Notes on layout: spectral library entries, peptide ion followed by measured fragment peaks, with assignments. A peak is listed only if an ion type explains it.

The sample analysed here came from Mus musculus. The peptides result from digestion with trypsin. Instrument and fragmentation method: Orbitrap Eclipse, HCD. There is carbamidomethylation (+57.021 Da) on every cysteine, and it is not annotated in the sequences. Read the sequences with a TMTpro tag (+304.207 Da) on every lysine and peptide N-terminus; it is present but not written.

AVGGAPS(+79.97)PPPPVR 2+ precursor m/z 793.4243
175.118 29% y1
305.214 42% cleaved tag
348.256 21% a1
376.251 64% b1
451.266 12% y4-NH3
468.292 16% y4
475.320 31% b2
548.319 14% y5-NH3
565.345 11% y5
589.362 22% b4
632.405 17% a5
660.399 50% b5
662.398 100% y6
826.474 27% b7-H3PO4
827.477 28% b7-H3PO4 isotope
1013.552 10% y11-H3PO4
How sure: 99%

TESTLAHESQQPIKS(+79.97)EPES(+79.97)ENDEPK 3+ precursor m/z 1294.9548
110.071 9% immonium H
267.109 5% int HE
305.214 36% cleaved tag
406.262 16% b1
451.319 30% y1
507.309 4% a2
535.305 12% b2
548.372 100% y2
622.336 6% b3
659.404 28% y3-H2O
677.415 15% y3
695.392 5% a4
705.373 12% b4-H2O
723.383 23% b4
792.441 8% y4
808.473 8% a5
818.459 6% b5-H2O
836.467 34% b5
906.487 7% y5
907.504 45% b6
1016.568 7% a7
1044.562 21% b7
1080.094 4% b14(2+)
1080.602 6% b14(2+) isotope
1173.605 16% b8
1179.129 4% b16-H3PO4(2+)
1260.639 8% b9
1330.642 15% y9-H3PO4
1388.698 6% b10
1516.754 14% b11
How sure: 99%

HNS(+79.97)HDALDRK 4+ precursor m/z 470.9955
110.071 85% immonium H
221.640 42% b1(2+)
278.662 36% b2(2+)
304.214 35% y2(2+)
305.214 100% cleaved tag
313.172 23% b3-H3PO4(2+)
414.278 45% a1
439.215 47% b5-H3PO4(2+)
442.273 93% b1
446.501 54% precursor-H3PO4(4+)
446.752 48% precursor-H3PO4(4+) isotope
451.319 62% y1
453.788 55% y5(2+)
474.733 20% b6-H3PO4(2+)
511.301 66% y6(2+)
556.315 37% b2
579.830 25% y7(2+)
588.787 17% b8-H3PO4(2+)
614.341 32% y8-H3PO4(2+)
625.337 28% b3-H3PO4
671.362 41% y9-H3PO4(2+)
How sure: 99%

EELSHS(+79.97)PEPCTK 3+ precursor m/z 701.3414
110.071 27% immonium H
199.108 6% int PE-CO
207.087 7% int SH-H2O
225.098 4% int SH
227.102 8% int PE
230.096 5% int PC-CO
258.090 8% int PC
305.214 12% cleaved tag
405.229 34% y4(2+)
434.257 15% b1
441.735 7% b5-H2O(2+)
450.741 6% b5(2+)
451.320 28% y1
485.251 52% b6-H3PO4(2+)
533.778 10% b7-H3PO4(2+)
534.240 13% b6(2+)
552.367 32% y2
563.299 29% b2
598.299 21% b8-H3PO4(2+)
647.287 10% b8(2+)
648.388 7% a3
668.683 41% precursor-H3PO4(3+)
676.383 33% b3
712.398 21% y3
735.420 7% a4
745.404 18% b4-H2O
763.415 48% b4
791.439 4% y4-H2O
809.450 100% y4
872.479 8% a5
882.463 4% b5-H2O
900.473 8% b5
920.481 7% y5-H2O
969.495 23% b6-H3PO4
1035.545 18% y6
1195.589 9% b8-H3PO4
How sure: 99%